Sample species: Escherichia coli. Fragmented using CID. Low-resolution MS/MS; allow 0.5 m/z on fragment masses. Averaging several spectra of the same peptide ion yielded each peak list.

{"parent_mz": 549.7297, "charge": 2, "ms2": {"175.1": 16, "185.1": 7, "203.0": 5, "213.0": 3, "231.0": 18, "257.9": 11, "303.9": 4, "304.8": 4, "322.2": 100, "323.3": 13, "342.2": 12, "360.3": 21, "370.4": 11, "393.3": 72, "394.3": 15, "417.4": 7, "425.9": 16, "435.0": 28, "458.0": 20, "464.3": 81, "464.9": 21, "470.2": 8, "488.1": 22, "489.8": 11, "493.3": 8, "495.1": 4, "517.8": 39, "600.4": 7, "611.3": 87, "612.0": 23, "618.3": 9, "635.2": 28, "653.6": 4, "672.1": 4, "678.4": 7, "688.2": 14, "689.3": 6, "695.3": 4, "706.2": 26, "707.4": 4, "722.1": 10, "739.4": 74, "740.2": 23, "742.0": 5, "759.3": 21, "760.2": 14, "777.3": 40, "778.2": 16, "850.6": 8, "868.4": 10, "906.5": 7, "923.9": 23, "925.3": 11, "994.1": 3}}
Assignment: DDEQM[Oxidation]AAFR
Assignment confidence: 0.99
Molecular formula: C44H67N13O18S | Calculated monoisotopic mass: 1097.4448 Da | Bond coverage: 7 of 8 | From protein: 4-alpha-glucanotransferase (malQ, P15977) | Stretches of unproven order: none
Peaks accounted for: 175.1 is y1 | 203.0 is a2 | 213.0 is b2-H2O | 231.0 is b2 | 322.2 is y2 | 342.2 is b3-H2O | 370.4 is y6++ | 393.3 is y3 | 394.3 is y3 iso1 | 425.9 is y7-H2O++ | 435.0 is y7++ | 464.3 is y4 | 470.2 is b4-H2O | 488.1 is b4 | 611.3 is y5 | 635.2 is b5 | 688.2 is b6-H2O | 706.2 is b6 | 739.4 is y6 | 759.3 is b7-H2O | 777.3 is b7 | 778.2 is b7 iso1 | 868.4 is y7